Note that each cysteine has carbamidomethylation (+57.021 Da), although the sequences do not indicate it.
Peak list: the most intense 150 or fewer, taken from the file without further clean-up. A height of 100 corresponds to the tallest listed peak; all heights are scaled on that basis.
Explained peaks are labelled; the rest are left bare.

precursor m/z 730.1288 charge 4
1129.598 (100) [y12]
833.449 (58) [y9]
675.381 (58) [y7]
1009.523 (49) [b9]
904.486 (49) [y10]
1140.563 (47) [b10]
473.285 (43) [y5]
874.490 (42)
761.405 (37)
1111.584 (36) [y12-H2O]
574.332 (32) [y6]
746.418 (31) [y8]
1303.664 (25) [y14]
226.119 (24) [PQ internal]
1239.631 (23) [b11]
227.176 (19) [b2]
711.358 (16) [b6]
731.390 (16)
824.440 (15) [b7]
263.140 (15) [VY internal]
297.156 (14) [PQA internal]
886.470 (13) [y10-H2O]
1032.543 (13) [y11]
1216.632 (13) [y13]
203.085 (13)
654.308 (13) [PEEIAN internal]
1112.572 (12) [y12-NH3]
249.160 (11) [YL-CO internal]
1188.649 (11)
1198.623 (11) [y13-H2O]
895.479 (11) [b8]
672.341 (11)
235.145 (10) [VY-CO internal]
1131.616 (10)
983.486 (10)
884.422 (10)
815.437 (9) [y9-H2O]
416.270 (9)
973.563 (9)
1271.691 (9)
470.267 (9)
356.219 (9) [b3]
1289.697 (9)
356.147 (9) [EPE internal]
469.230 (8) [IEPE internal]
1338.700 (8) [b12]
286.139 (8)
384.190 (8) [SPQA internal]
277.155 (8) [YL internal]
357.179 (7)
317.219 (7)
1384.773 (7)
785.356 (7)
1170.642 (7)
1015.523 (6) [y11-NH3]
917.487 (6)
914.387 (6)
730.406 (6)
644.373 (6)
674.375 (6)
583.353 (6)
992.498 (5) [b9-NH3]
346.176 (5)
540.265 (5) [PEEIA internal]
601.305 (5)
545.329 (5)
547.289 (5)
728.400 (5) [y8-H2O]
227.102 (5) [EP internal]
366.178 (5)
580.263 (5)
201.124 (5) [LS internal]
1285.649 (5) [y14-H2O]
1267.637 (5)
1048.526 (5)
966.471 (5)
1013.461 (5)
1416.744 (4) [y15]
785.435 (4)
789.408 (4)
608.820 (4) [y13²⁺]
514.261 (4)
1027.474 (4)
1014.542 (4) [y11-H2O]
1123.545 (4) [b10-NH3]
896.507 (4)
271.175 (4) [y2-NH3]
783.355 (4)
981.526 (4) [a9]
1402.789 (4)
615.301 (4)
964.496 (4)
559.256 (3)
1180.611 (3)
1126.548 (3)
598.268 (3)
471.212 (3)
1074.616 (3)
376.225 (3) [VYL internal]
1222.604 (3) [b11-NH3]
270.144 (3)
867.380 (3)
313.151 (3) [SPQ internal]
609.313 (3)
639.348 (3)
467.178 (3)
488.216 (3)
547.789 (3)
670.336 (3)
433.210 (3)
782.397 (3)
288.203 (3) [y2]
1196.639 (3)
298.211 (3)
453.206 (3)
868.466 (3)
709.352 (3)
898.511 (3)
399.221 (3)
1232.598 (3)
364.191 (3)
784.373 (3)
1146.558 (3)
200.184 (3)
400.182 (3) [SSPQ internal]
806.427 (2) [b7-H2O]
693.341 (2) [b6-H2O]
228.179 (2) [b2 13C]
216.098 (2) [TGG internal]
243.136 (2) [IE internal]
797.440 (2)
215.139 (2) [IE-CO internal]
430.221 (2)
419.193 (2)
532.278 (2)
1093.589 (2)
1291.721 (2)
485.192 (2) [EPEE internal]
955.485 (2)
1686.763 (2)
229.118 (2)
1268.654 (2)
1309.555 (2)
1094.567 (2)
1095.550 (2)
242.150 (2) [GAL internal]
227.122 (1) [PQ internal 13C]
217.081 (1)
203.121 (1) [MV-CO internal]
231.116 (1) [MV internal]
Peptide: LIEPEEIANMVVYLSSPQASATTGGALR (prob. 99%)
Modified residues: none; Chemical formula: C127H209N33O43S; Calculated mass: 2916.4903 Da; Intensity explained: 66%; Backbone bonds with an ion: 21 of 27; Protein: 3-oxoacyl-[acyl-carrier-protein] reductase FabG (fabG15, A0ABY3ZCI7); Protein positions: 226-253; Taxon: Streptomyces rimosus; Neutral mass: 2916.486 Da; Order taken from the database: P4-E6, G24-A26, L27-R28

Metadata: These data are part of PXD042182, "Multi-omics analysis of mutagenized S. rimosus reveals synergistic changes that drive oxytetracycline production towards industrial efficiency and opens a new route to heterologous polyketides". The sample is from Streptomyces rimosus subsp. rimosus. Experimental condition: material: cells. Proteins were cut into peptides with trypsin. Source instrument: Q Exactive HF. The software merged each recognised isotope cluster into one peak at charge 1.